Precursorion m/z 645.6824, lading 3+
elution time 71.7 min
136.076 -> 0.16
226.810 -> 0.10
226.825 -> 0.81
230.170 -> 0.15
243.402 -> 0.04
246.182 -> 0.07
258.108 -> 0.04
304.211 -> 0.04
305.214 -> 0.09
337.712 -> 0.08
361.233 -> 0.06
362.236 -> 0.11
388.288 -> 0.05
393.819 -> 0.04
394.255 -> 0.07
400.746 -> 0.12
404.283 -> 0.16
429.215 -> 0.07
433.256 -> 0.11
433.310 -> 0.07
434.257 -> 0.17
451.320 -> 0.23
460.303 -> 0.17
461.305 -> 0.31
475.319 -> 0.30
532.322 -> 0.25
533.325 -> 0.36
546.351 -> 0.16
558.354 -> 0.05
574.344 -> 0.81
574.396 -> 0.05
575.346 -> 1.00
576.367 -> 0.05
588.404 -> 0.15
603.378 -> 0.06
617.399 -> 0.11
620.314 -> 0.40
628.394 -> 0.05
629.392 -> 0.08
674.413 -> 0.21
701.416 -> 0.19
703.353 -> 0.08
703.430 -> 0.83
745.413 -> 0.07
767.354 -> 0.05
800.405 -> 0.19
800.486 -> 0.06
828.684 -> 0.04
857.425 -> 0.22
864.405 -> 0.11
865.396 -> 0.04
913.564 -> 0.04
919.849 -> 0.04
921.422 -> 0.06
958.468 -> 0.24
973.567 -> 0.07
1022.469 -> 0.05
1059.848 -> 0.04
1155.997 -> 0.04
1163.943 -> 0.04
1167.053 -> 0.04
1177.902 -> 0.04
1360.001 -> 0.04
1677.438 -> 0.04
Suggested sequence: [+304.2071]-VALDPLTGPM[+15.9949]PYQGR
Posterior probability: 0.99
Modified residues: a TMTpro tag on the N-terminus and oxidation on M10
Elemental formula: C80[13C]7H140N20[15N]2O25S
Precursor error: -0.1 ppm
Intensity explained: 32%
Bonds covered: 10 of 14
Measured neutral mass: 1934.025 Da
Order not fixed by the main ion series: P11-R15
Fragment assignments:
136.076 -> 0.16 = imm. Y
226.810 -> 0.10 = unassigned
226.825 -> 0.81 = unassigned
230.170 -> 0.15 = unassigned
243.402 -> 0.04 = unassigned
246.182 -> 0.07 = unassigned
258.108 -> 0.04 = unassigned
304.211 -> 0.04 = unassigned
305.214 -> 0.09 = tag ion
337.712 -> 0.08 = unassigned
361.233 -> 0.06 = unassigned
362.236 -> 0.11 = unassigned
388.288 -> 0.05 = unassigned
393.819 -> 0.04 = unassigned
394.255 -> 0.07 = unassigned
400.746 -> 0.12 = unassigned
404.283 -> 0.16 = b1
429.215 -> 0.07 = unassigned
433.256 -> 0.11 = unassigned
433.310 -> 0.07 = unassigned
434.257 -> 0.17 = unassigned
451.320 -> 0.23 = unassigned
460.303 -> 0.17 = unassigned
461.305 -> 0.31 = unassigned
475.319 -> 0.30 = b2
532.322 -> 0.25 = unassigned
533.325 -> 0.36 = unassigned
546.351 -> 0.16 = unassigned
558.354 -> 0.05 = unassigned
574.344 -> 0.81 = unassigned
574.396 -> 0.05 = unassigned
575.346 -> 1.00 = unassigned
576.367 -> 0.05 = unassigned
588.404 -> 0.15 = b3
603.378 -> 0.06 = unassigned
617.399 -> 0.11 = unassigned
620.314 -> 0.40 = y5
628.394 -> 0.05 = unassigned
629.392 -> 0.08 = unassigned
674.413 -> 0.21 = unassigned
701.416 -> 0.19 = unassigned
703.353 -> 0.08 = y6-CH4SO
703.430 -> 0.83 = b4
745.413 -> 0.07 = unassigned
767.354 -> 0.05 = y6
800.405 -> 0.19 = y7-CH4SO
800.486 -> 0.06 = b5
828.684 -> 0.04 = unassigned
857.425 -> 0.22 = y8-CH4SO
864.405 -> 0.11 = y7
865.396 -> 0.04 = unassigned
913.564 -> 0.04 = b6
919.849 -> 0.04 = unassigned
921.422 -> 0.06 = y8
958.468 -> 0.24 = y9-CH4SO
973.567 -> 0.07 = unassigned
1022.469 -> 0.05 = y9
1059.848 -> 0.04 = unassigned
1155.997 -> 0.04 = unassigned
1163.943 -> 0.04 = unassigned
1167.053 -> 0.04 = unassigned
1177.902 -> 0.04 = unassigned
1360.001 -> 0.04 = unassigned
1677.438 -> 0.04 = unassigned

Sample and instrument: Proteolysis was carried out with trypsin. MS used: Orbitrap Fusion Lumos.